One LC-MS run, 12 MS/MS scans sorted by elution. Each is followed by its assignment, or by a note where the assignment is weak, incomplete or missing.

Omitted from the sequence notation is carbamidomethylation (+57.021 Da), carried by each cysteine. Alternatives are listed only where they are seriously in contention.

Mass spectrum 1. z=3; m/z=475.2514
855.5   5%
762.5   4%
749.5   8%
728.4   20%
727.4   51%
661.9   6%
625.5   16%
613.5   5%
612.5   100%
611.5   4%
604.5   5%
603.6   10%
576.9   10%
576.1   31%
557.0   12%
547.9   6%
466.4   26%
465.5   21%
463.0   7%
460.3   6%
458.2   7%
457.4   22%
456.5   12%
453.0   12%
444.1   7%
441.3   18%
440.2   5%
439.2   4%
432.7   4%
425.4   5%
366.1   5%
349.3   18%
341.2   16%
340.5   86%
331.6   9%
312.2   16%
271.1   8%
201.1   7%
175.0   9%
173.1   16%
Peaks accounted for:
| m/z | ion |
|---|---|
| 175.0 | y1 +R |
| 312.2 | y2 +H |
| 441.3 | y3 +E |
| 349.3 | y5^2 +QK |
| 612.5 | y10^2 |
| 661.9 | y11^2 +V |
| 201.1 | b2 +TV |
| 727.4 | b7 |
| 855.5 | b8 +Q |
| 557.0 | b10^2 +KE |
| 625.5 | b11^2 +H |
| 547.9 | b10-18^2 |
| 173.1 | a2 |
| 728.4 | b7 13C |
Plausible peptides:
1. TVARPSDQKEHR (confidence 0.99)
Modifications: none | Theoretical neutral mass: 1422.7328 Da | Backbone bonds with an ion: 7 of 11 | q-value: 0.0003 | Protein match: Large ribosomal subunit protein uL6 (rplF, P46898) | Order taken from the database: A3-D7

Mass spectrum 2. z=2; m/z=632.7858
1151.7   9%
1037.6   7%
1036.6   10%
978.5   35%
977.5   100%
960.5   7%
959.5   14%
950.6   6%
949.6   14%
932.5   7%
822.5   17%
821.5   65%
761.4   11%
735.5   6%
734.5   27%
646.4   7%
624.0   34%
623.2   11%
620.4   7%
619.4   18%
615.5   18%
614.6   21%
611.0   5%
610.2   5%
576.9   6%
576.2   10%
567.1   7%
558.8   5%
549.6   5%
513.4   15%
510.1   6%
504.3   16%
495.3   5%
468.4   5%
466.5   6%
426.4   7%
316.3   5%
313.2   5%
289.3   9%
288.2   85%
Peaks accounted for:
| m/z | ion |
|---|---|
| 504.3 | y4 |
| 619.4 | y5 +D |
| 734.5 | y6 +D |
| 821.5 | y7 +S |
| 949.6 | y8 +Q |
| 1036.6 | y9 +S |
| 1151.7 | y10 +N[+0.9840] |
| 316.3 | b3 +LN[+0.9840]S |
| 646.4 | b6 +QSD |
| 761.4 | b7 +D |
| 977.5 | b9 +TD |
| 932.5 | y8-17 |
| 466.5 | y8-18^2 |
| 426.4 | b4-18 |
| 513.4 | b5-18 |
| 959.5 | b9-18 |
| 288.2 | a3 or y2 |
| 624.0 | prec-18^2 |
| 620.4 | y5 13C |
| 735.5 | y6 13C |
| 822.5 | y7 13C |
| 950.6 | y8 13C |
| 978.5 | b9 13C |
| 1037.6 | y9 13C |
Plausible peptides:
1. LN[+0.9840]SQSDDTDIR (confidence 0.90)
2. LNSQ[+0.9840]SDDTDIR (confidence 0.05)
Too few site-determining ions to place the modification firmly.
Modifications: deamidation on N2 | Theoretical neutral mass: 1263.5579 Da | Backbone bonds with an ion: 8 of 10 | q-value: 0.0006 | Protein match: ATP synthase epsilon chain (atpC, P37812) | Order taken from the database: T8-D9, I10-R11

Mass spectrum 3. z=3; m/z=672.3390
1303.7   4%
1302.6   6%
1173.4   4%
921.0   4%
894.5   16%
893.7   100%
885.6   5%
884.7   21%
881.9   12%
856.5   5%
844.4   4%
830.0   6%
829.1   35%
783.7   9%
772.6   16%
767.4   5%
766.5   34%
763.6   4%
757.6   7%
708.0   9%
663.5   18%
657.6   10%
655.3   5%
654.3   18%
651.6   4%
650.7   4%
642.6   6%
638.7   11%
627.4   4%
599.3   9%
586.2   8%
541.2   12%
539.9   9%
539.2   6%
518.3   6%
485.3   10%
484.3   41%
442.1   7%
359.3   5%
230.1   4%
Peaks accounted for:
| m/z | ion |
|---|---|
| 484.3 | y4 |
| 599.3 | y5 +D |
| 856.5 | y7 +Q[+0.9840]K |
| 586.2 | y9^2 +WE |
| 650.7 | y10^2 +E |
| 708.0 | y11^2 +N |
| 772.6 | y12^2 +E |
| 829.1 | y13^2 +I |
| 893.7 | y14^2 +E |
| 638.7 | y15^3 +K |
| 230.1 | b2 +TK |
| 359.3 | b3 +E |
| 844.4 | b7 |
| 766.5 | b12^2 |
| 921.0 | b15^2 +PLV |
| 763.6 | y12-18^2 |
| 884.7 | y14-18^2 |
| 757.6 | b12-18^2 |
| 485.3 | y4 13C |
Plausible peptides:
1. TKEIENEWEQ[+0.9840]KDPLVR (confidence 0.95)
Modifications: deamidation on Q10 | Theoretical neutral mass: 2014.0007 Da | Backbone bonds with an ion: 11 of 15 | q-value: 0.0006 | Protein match: Pyruvate dehydrogenase E1 component subunit alpha (pdhA, P21881) | Order taken from the database: W8-E9, Q10-K11, P13-V15

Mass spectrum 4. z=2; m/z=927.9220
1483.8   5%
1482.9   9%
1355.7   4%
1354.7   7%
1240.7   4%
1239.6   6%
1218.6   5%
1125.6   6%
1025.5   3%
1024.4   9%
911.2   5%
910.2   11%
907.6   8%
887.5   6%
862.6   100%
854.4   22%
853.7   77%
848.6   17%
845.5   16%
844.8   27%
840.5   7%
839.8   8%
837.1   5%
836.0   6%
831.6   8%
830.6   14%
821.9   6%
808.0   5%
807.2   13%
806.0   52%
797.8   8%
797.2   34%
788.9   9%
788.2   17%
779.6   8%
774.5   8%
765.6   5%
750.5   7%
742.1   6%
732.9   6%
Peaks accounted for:
| m/z | ion |
|---|---|
| 831.6 | y7 |
| 1218.6 | y10 +HSY |
| 774.5 | b7 |
| 1024.4 | b9 +SY |
| 1125.6 | b10 +T |
| 1239.6 | b11 +N |
| 1354.7 | b12 +D |
| 1482.9 | b13 +Q |
| 806.0 | b14^2 +Q |
| 862.6 | b15^2 +I |
| 797.2 | b14-18^2 |
| 1025.5 | b9 13C |
| 1240.7 | b11 13C |
| 1355.7 | b12 13C |
| 1483.8 | b13 13C |
Plausible peptides:
1. GM[+15.9949]MTTVHSYTNDQQIL (confidence 0.55)
2. GMM[+15.9949]TTVHSYTNDQQIL (confidence 0.45)
Too few site-determining ions to place the modification firmly.
Protein match: Glyceraldehyde-3-phosphate dehydrogenase 1 (gapA, P09124)

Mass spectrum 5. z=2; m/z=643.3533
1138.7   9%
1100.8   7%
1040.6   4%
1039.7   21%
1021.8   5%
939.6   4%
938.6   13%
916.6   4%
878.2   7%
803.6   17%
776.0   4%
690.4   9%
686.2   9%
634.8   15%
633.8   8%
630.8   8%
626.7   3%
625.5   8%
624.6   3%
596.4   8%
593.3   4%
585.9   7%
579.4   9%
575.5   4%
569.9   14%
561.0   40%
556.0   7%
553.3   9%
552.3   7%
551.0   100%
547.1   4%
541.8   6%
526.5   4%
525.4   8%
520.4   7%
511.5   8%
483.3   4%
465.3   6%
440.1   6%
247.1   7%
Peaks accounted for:
| m/z | ion |
|---|---|
| 247.1 | y2 +VE |
| 575.5 | y5 +KVT |
| 690.4 | y6 +D |
| 803.6 | y7 +L |
| 916.6 | y8 +L |
| 1100.8 | y10 +PS |
| 551.0 | y10^2 |
| 483.3 | b5 |
| 596.4 | b6 +L |
| 938.6 | b9 +DKV |
| 1039.7 | b10 +T |
| 1138.7 | b11 +V |
| 569.9 | b11^2 |
| 465.3 | b5-18 |
| 579.4 | b6-17 |
| 1021.8 | b10-18 |
| 511.5 | b10-18^2 |
| 561.0 | b11-18^2 |
| 939.6 | b9 13C |
| 1040.6 | b10 13C |
Plausible peptides:
1. ANPSLLDKVTVE (confidence 0.99)
Modifications: none | Theoretical neutral mass: 1284.6925 Da | Backbone bonds with an ion: 8 of 11 | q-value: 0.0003 | Protein match: Ribosome-recycling factor (frr, P81101) | Order taken from the database: A1-N2, P3-S4, K8-V9

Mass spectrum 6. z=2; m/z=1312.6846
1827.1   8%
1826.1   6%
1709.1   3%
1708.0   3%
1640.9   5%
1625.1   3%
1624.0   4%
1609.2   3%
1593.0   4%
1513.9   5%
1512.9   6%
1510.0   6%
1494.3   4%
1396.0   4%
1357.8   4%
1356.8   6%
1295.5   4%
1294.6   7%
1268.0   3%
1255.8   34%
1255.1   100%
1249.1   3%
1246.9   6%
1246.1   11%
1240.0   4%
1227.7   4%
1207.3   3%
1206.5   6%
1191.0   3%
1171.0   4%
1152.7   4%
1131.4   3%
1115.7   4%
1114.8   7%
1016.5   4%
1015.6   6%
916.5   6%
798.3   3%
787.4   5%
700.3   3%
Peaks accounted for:
| m/z | ion |
|---|---|
| 700.3 | y6 |
| 787.4 | y7 +S |
| 916.5 | y8 +E |
| 1015.6 | y9 +V |
| 1114.8 | y10 +V |
| 1227.7 | y11 +I |
| 1356.8 | y12 +E |
| 1512.9 | y14 +GV |
| 1640.9 | y15 +Q |
| 1826.1 | y17 +GK |
| 1206.5 | y22^2 |
| 1255.1 | y23^2 +P |
| 1510.0 | b14 |
| 1708.0 | b16 +VV |
| 1624.0 | y15-17 |
| 1246.1 | y23-18^2 |
| 1016.5 | y9 13C |
| 1115.7 | y10 13C |
| 1357.8 | y12 13C |
| 1513.9 | y14 13C |
| 1625.1 | y15-17 13C |
| 1709.1 | b16 13C |
| 1827.1 | y17 13C |
Plausible peptides:
1. DPAKLSWGKQGVEIVVESTGFFTK at M+1 (confidence 0.98)
Modifications: none | Theoretical neutral mass: 2622.3694 Da | Backbone bonds with an ion: 12 of 23 | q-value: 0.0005 | Protein match: Glyceraldehyde-3-phosphate dehydrogenase 1 (gapA, P09124) | Order taken from the database: A3-W7, G8-K9, G11-V12, T19-K24

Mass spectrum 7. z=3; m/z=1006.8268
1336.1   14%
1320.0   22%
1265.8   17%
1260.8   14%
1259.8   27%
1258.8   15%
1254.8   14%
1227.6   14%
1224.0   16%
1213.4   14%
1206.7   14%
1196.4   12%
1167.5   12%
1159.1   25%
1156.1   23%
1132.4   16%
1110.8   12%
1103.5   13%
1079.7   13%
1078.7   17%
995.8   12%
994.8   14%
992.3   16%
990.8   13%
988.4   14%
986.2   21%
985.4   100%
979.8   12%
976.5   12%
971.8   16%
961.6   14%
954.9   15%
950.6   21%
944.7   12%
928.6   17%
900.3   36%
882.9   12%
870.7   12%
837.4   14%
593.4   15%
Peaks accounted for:
| m/z | ion |
|---|---|
| 593.4 | y5 |
| 837.4 | y7 +ED |
| 950.6 | y8 +I |
| 1078.7 | y9 +Q |
| 1206.7 | y10 +K |
| 1320.0 | y11 +L |
| 882.9 | y15^2 |
| 928.6 | b8 |
| 1156.1 | b20^2 |
| 1079.7 | y9 13C |
Plausible peptides:
1. SM[+15.9949]LSHIQN[+0.9840]TPESDELLKQIEDFVATR (confidence 0.45)
2. SM[+15.9949]LSHIQNTPESDELLKQ[+0.9840]IEDFVATR (confidence 0.25)
3. SM[+15.9949]LSHIQ[+0.9840]NTPESDELLKQIEDFVATR (confidence 0.15)
Too few site-determining ions to place the modification firmly.

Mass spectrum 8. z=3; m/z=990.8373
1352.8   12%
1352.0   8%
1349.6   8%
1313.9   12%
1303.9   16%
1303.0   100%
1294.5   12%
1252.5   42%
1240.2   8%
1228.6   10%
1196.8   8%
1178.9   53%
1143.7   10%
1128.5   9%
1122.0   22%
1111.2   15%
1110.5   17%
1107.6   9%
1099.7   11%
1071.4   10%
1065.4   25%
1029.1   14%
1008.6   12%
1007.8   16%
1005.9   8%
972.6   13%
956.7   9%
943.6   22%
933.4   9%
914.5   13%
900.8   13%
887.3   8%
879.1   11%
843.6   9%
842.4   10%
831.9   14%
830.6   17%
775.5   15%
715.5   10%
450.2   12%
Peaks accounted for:
| m/z | ion |
|---|---|
| 715.5 | y7 |
| 830.6 | y8 +D |
| 943.6 | y9 +L |
| 1143.7 | y11 +TV |
| 831.9 | y16^2 |
| 900.8 | y17^2 +H |
| 1007.8 | y19^2 +DV |
| 1065.4 | y20^2 +D |
| 1122.0 | y21^2 +L |
| 1178.9 | y22^2 +N |
| 1252.5 | y23^2 +F |
| 1303.0 | y24^2 +T |
| 842.4 | b8 |
| 879.1 | b16^2 |
| 914.5 | b17^2 +A |
| 1071.4 | b20^2 +TVL |
| 1228.6 | b23^2 +DAE |
| 1349.6 | b26^2 +GIA |
| 1196.8 | y12-18 |
| 1005.9 | b19-18^2 |
| 1313.9 | y13 or b25^2 |
Plausible peptides:
1. [+26.0157]-AGLVTFNLDDVHPHDVATVLDAEGIAVR (confidence 0.75)

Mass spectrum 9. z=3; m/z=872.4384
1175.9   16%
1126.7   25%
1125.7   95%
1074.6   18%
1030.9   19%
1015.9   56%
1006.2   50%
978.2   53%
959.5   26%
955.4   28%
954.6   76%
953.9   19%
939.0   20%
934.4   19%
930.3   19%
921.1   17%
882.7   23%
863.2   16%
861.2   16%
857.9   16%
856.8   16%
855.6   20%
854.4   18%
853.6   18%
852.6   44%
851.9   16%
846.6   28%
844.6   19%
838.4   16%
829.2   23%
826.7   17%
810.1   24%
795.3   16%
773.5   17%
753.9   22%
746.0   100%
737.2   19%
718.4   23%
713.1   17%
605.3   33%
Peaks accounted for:
| m/z | ion |
|---|---|
| 605.3 | y5 |
| 718.4 | y6 +I |
| 959.5 | y8 +IQ |
| 1074.6 | y9 +D |
| 746.0 | y13^2 |
| 882.7 | y15^2 +CI |
| 939.0 | y16^2 +I |
| 852.6 | b9 |
| 1125.7 | b11 +CI |
| 829.2 | b16^2 |
| 1006.2 | b19^2 +IQI |
| 853.6 | b9 13C |
| 1126.7 | b11 13C |
Plausible peptides:
1. VAPSGVDLICIPAFTDIQIDGEER (confidence 0.90)
Modifications: only the fixed ones | Theoretical neutral mass: 2614.2949 Da | Backbone bonds with an ion: 7 of 23 | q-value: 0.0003 | Protein match: Stage V sporulation protein S (spoVS, P45693) | Order taken from the database: V1-L8, C10-I11, P12-T15, I17-Q18, D20-R24

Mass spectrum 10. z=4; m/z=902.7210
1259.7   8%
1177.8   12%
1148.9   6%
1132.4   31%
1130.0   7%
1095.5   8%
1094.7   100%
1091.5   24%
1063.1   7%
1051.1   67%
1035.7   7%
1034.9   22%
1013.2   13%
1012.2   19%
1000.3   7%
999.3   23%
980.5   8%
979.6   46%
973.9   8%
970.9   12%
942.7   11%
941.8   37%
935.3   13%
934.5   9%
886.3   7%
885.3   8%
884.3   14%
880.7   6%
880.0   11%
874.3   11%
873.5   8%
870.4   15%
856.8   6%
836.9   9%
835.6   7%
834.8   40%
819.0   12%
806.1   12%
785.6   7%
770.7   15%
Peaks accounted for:
| m/z | ion |
|---|---|
| 834.8 | y16^2 |
| 934.5 | y18^2 +EA |
| 1091.5 | y21^2 +IAE |
| 836.9 | y24^3 +QAK |
| 880.0 | y25^3 +E |
| 941.8 | y27^3 +NA |
| 979.6 | y28^3 +I |
| 1094.7 | y31^3 +MDV |
| 1132.4 | y32^3 +I |
| 785.6 | b8 |
| 935.3 | b18^2 |
| 970.9 | b19^2 +A |
| 806.1 | b16^2 or y15^2 |
| 870.4 | b17^2 or y17^2 |
| 999.3 | y19^2 or b20^2 |
| 1034.9 | y20^2 or b21^2 |
Plausible peptides:
1. GGVIMDVINAEQAKIAEEAGAVAVMALERVPADIR at M+1 (confidence 0.45)
2. GGVIMDVIN[+0.9840]AEQAKIAEEAGAVAVMALERVPADIR (confidence 0.15)
3. GGVIMDVINAEQ[+0.9840]AKIAEEAGAVAVMALERVPADIR (confidence 0.10)

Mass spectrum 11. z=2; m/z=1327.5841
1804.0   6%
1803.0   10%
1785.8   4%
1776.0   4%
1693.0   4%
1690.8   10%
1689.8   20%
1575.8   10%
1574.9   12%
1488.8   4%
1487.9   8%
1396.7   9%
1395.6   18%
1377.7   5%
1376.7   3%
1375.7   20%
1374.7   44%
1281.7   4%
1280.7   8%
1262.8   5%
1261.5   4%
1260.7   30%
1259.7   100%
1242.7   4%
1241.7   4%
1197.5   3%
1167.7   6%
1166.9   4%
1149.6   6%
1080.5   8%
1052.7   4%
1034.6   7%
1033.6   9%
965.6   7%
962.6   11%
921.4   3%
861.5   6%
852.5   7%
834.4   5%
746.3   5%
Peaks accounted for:
| m/z | ion |
|---|---|
| 746.3 | y6 |
| 861.5 | y7 +D |
| 962.6 | y8 +T |
| 1033.6 | y9 +A |
| 1259.7 | y11 +PE |
| 1374.7 | y12 +D |
| 1487.9 | y13 +L |
| 1574.9 | y14 +S |
| 1689.8 | y15 +D |
| 1803.0 | y16 +I |
| 852.5 | b7 |
| 965.6 | b8 +I |
| 1080.5 | b9 +D |
| 1167.7 | b10 +S |
| 1280.7 | b11 +L |
| 1395.6 | b12 +D |
| 1693.0 | b15 +PEA |
| 1241.7 | y11-18 |
| 1785.8 | y16-17 |
| 834.4 | b7-18 |
| 1149.6 | b10-18 |
| 1377.7 | b12-18 |
| 1776.0 | b16-18 |
| 1052.7 | a9 |
| 1034.6 | y9 13C |
| 1242.7 | y11-18 13C |
| 1260.7 | y11 13C |
| 1281.7 | b11 13C |
| 1375.7 | y12 13C |
| 1396.7 | b12 13C |
| 1488.8 | y13 13C |
| 1575.8 | y14 13C |
| 1690.8 | y15 13C |
| 1804.0 | y16 13C |
Plausible peptides:
1. LDMFMN[+0.9840]VIDSLDPEATDVEDIDR (confidence 0.75)

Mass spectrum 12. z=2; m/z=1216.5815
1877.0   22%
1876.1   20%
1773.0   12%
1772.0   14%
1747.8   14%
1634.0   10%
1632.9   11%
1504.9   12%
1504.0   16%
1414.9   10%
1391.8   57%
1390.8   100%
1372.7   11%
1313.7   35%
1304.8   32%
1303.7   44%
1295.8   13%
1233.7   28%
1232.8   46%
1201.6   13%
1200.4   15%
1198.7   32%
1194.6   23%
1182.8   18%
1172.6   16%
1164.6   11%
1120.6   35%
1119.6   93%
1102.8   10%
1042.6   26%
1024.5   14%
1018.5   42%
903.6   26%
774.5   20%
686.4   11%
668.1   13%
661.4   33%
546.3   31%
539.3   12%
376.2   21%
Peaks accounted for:
| m/z | ion |
|---|---|
| 376.2 | y3 +SNR |
| 546.3 | y5 +GI |
| 661.4 | y6 +D |
| 774.5 | y7 +I |
| 903.6 | y8 +E |
| 1018.5 | y9 +D |
| 1119.6 | y10 +T |
| 1232.8 | y11 +L |
| 1303.7 | y12 +A |
| 1390.8 | y13 +S |
| 1504.0 | y14 +I |
| 1632.9 | y15 +E |
| 1747.8 | y16 +D |
| 1876.1 | y17 +Q |
| 1102.8 | y20^2 +QSI |
| 1042.6 | b9 |
| 1313.7 | b12 +SAL |
| 1414.9 | b13 +T |
| 1772.0 | b16 +DEI |
| 1372.7 | y13-18 |
| 539.3 | b5-18 |
| 1024.5 | b9-18 |
| 1295.8 | b12-18 |
| 1120.6 | y10 13C |
| 1233.7 | y11 13C |
| 1304.8 | y12 13C |
| 1391.8 | y13 13C |
| 1504.9 | y14 13C |
| 1634.0 | y15 13C |
| 1773.0 | b16 13C |
| 1877.0 | y17 13C |
Plausible peptides:
1. DLQSIQDEISALTDEIDGISNR (confidence 0.99)
Modifications: none | Theoretical neutral mass: 2431.1714 Da | Backbone bonds with an ion: 15 of 21 | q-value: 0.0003 | Protein match: Flagellin (hag, P02968) | Order taken from the database: D1-L2, Q3-I5, G18-I19, S20-R22

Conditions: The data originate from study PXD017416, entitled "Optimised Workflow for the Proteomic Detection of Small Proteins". The sample was prepared from Bacillus subtilis subsp. subtilis str. 168. The sample: strain: 168 trp+; material: cells (intracellular proteins); extract: Arg-C digest; method: LTQ Orbitrap Elite, CID. Frag. method: CID. Fragment tolerance: 0.5 m/z.